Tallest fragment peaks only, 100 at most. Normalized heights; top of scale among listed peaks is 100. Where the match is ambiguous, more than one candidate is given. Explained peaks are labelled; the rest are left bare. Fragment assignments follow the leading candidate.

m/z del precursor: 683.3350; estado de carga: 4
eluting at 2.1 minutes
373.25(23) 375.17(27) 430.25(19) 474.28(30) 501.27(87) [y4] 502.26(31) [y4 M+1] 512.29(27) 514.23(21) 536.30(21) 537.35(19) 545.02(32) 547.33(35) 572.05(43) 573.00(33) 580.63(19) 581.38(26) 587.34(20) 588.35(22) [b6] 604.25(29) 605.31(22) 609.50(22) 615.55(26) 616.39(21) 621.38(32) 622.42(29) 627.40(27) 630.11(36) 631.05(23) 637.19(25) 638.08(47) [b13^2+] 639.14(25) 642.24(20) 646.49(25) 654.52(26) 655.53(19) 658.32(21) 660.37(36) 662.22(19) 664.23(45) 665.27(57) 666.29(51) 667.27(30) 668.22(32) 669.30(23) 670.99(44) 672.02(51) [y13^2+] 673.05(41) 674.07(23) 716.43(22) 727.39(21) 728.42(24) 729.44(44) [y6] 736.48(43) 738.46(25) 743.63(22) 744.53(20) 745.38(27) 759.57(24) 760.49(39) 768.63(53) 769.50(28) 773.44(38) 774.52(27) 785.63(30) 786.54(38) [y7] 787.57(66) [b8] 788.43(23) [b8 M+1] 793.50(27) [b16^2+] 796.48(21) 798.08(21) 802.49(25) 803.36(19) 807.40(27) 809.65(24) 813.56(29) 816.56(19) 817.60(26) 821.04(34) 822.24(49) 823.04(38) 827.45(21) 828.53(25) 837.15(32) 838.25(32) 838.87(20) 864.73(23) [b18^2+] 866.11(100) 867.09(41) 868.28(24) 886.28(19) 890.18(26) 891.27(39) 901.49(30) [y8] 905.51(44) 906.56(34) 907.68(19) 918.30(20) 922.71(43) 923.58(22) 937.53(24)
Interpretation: NMITGAAQMDGAILVVAATDGPMPQTR with an M+1 precursor
Est. probability: 0.40
Also possible: N(+0.98)MITGAAQMDGAILVVAATDGPMPQTR [0.30]; NMITGAAQ(+0.98)MDGAILVVAATDGPMPQTR [0.05]; other [0.25]

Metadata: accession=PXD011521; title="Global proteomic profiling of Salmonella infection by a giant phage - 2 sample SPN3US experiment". Enzyme used for proteolysis: trypsin. Instrument used: LTQ Orbitrap Velos. Fragments were measured at unit resolution, so match them within 0.5 m/z.